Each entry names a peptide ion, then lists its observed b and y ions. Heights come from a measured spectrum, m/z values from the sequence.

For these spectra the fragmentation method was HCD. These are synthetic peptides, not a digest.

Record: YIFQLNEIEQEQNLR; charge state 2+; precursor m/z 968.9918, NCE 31
277.155 373 b2+
530.305 210 y4+
787.406 233 y6+
916.448 652 y7+
1029.532 514 y8+
1158.575 251 y9+
1272.618 999 y10+
1385.702 859 y11+
1513.760 179 y12+
1660.829 291 y13+

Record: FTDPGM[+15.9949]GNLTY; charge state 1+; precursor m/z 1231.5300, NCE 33
249.123 26 b2+
283.129 37 y2+
364.150 112 b3+
518.225 98 b5+
567.277 16 y5+
665.260 234 b6+
714.313 39 y6+
722.281 139 b7+
771.334 40 y7+
836.324 244 b8+
868.387 999 y8+
949.408 209 b9+
983.414 42 y9+
1050.456 73 b10+

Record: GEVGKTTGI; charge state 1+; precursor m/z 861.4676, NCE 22
343.161 232 b4+
471.256 999 b5+
572.304 897 b6+
576.335 413 y6+
673.352 985 b7+
675.404 446 y7+
730.373 299 b8+

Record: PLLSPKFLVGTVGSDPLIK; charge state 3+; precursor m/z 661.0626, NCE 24
147.113 64 y1+
211.144 233 b2+
260.197 35 y2+
324.228 114 b3+
392.242 21 b7++
411.260 127 b4+
414.745 115 y8++
448.784 88 b8++
465.269 34 y9++
470.334 292 y4+
493.779 40 y10++
498.318 128 b9++
508.313 10 b5+
526.829 43 b10++
543.314 32 y11++
577.353 237 b11++
626.887 121 b12++
636.408 24 b6+
655.398 999 b13++
672.393 178 y6+
673.390 42 y13++
729.414 993 y7+
756.427 72 b15++
783.476 32 b7+
785.964 102 y15++
828.483 241 y8+
829.480 180 y16++
861.495 25 b17++
886.022 282 y17++
896.560 115 b8+
918.037 15 b18++
929.530 90 y9+
942.564 73 y18++
986.552 276 y10+
995.629 148 b9+
1052.650 74 b10+
1085.620 31 y11+
1153.698 106 b11+

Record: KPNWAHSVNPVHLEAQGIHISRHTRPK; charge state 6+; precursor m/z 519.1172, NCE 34
147.113 163 y1+
226.155 77 b2+
244.166 66 y2+
319.690 19 y5++
340.198 20 b3+
367.690 167 b6++
377.888 314 y9+++
411.206 163 b7++
415.583 21 y10+++
434.590 15 y11+++
441.257 114 y7++
456.570 44 b12+++
460.741 110 b8++
477.276 16 y12+++
497.799 412 y8++
500.955 73 y13+++
501.314 71 y4+
517.762 999 b9++
526.277 60 b4+
537.279 72 b14+++
543.969 45 y14+++
560.958 74 b15+++
566.328 706 y9++
581.664 81 y15+++
597.314 539 b5+
603.645 22 b16+++
615.823 77 b11++
622.652 43 b17+++
622.870 51 y10++
627.350 859 y16+++
638.373 84 y5+
651.381 376 y11++
660.373 35 y17+++
684.352 45 b12++
692.724 156 y18+++
715.410 167 y12++
730.738 96 y19+++
750.929 462 y13++
792.772 44 y21+++
805.415 24 b14++
815.450 578 y14++
838.458 39 y22+++
840.934 44 b15++
871.992 428 y15++
940.522 208 y16++
990.056 22 y17++
1034.517 40 b9+
1038.582 44 y18++

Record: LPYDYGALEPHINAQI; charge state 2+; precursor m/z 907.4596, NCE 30
211.144 446 b2+
260.160 144 y2+
374.207 172 b3+
445.241 40 y4+
489.234 439 b4+
558.325 45 y5+
628.801 353 b11++
652.298 153 b5+
663.346 60 y12++
685.343 60 b12++
695.383 109 y6+
709.319 72 b6+
742.364 216 b13++
777.883 223 b14++
780.356 222 b7+
792.436 999 y7+
841.912 200 b15++
850.918 275 y15++
893.440 95 b8+
921.479 158 y8+
1022.483 213 b9+
1034.563 221 y9+
1105.600 91 y10+
1162.621 408 y11+
1256.595 101 b11+
1325.685 193 y12+
1369.679 99 b12+
1440.712 159 y13+
1603.775 90 y14+

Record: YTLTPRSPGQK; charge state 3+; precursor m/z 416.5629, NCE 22
147.113 24 y1+
265.118 158 b2+
336.693 2 y6++
385.219 145 y7++
410.222 9 b7++
429.246 4 y4+
435.743 197 y8++
479.250 3 b4+
487.259 3 b9++
492.285 999 y9++
542.809 820 y10++
551.288 3 b10++
769.432 57 y7+
870.479 13 y8+

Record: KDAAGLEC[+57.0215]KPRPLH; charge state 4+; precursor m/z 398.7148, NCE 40
156.077 999 y1+
183.610 2 y3++
244.129 136 b2+
261.661 5 y4++
269.161 56 y2+
303.169 27 y7+++
310.187 148 y5++
315.166 225 b3+
366.214 179 y3+
374.235 64 y6++
383.878 11 y9+++
386.203 47 b4+
402.885 10 y10+++
426.564 4 y11+++
443.225 184 b5+
450.243 5 y12+++
454.250 89 y7++
518.771 33 y8++
522.315 49 y4+
556.309 39 b6+
603.824 28 y10++
619.367 796 y5+
639.343 18 y11++
747.462 95 y6+
907.493 58 y7+
1036.536 28 y8+

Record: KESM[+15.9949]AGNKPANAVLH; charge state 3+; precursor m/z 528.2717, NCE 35
156.077 999 y1+
173.092 7 b3++
258.145 35 b2+
269.161 186 y2+
345.177 23 b3+
361.203 156 y7++
368.229 45 y3+
425.251 44 y8++
439.266 30 y4+
480.234 22 b9++
482.272 13 y9++
492.212 16 b4+
510.783 16 y10++
546.301 28 y11++
553.309 50 y5+
563.249 24 b5+
572.774 16 b11++
608.293 46 b12++
619.819 13 y12++
620.271 16 b6+
624.346 62 y6+
657.827 39 b13++
663.335 45 y13++
714.369 17 b14++
721.399 200 y7+
727.856 36 y14++
734.314 51 b7+

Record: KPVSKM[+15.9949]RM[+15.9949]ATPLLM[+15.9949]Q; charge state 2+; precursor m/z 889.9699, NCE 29
147.076 130 y1+
226.155 104 b2+
294.112 717 y2+
325.223 275 b3+
407.196 298 y3+
412.255 120 b4+
540.350 118 b5+
581.807 44 b10++
617.333 999 y5+
686.876 387 b12++
687.386 146 b6+
718.380 119 y6+
727.862 45 y12++
743.418 726 b13++
816.935 866 b14++
843.487 37 b7+
1061.559 83 b9+
1162.607 368 b10+
1239.589 54 y10+
1372.744 163 b12+
1454.716 75 y12+
1485.828 175 b13+

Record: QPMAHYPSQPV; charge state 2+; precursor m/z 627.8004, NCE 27
118.086 22 y1+
215.139 999 y2+
527.282 26 y5+
728.318 29 b6+
912.403 63 b8+
1040.462 101 b9+